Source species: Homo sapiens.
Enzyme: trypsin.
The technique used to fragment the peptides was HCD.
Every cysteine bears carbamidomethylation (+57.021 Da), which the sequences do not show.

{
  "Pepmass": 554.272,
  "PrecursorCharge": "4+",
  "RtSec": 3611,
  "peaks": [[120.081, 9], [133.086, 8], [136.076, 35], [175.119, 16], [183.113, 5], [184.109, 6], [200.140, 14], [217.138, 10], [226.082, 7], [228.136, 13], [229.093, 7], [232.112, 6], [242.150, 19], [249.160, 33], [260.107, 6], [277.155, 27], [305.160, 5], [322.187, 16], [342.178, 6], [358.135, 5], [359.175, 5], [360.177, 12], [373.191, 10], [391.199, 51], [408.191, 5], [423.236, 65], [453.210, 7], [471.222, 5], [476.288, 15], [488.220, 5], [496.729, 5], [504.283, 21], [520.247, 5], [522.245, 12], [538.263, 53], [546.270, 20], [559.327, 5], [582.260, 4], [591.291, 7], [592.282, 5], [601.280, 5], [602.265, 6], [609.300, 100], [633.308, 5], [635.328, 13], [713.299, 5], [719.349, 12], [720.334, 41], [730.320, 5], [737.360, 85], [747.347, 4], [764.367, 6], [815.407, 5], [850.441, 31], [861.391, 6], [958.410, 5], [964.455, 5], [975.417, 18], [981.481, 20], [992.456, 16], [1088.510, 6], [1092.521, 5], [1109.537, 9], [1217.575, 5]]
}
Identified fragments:
609.300  y_5
737.360  y_6
423.236  y_3
538.263  y_4
391.199  b_3
720.334  y_6-NH3
136.076  imm Y
249.160  a_2
850.441  y_7
277.155  b_2
504.283  b_4
981.481  y_8
546.270  y_9-H2O^2
242.150  IQ internal
975.417  b_8-NH3
322.187  y_2
992.456  b_8
175.119  y_1
476.288  a_4
200.140  LN-CO internal
635.328  b_5
228.136  LN internal
719.349  y_6-H2O
360.177  y_6-H2O^2
373.191  b_3-H2O
1109.537  y_9
120.081  imm F
591.291  y_5-H2O
229.093  NN internal
764.367  b_6
232.112  QM-CO internal
260.107  QM internal
342.178  NNI internal
1088.510  b_9-NH3
861.391  b_7-NH3
488.220  NLME internal
1092.521  y_9-NH3
358.135  ENN internal
471.222  ENNI internal
520.247  y_4-H2O
359.175  NLM internal
305.160  y_2-NH3
964.455  y_8-NH3
Likeliest peptide: YLNLMENNIQMIQADTFR - 99%
Mods: none | Elemental formula: C96H152N26O30S2 | Calculated mass: 2213.0609 Da | Matched intensity: 88% | Taxon: Homo sapiens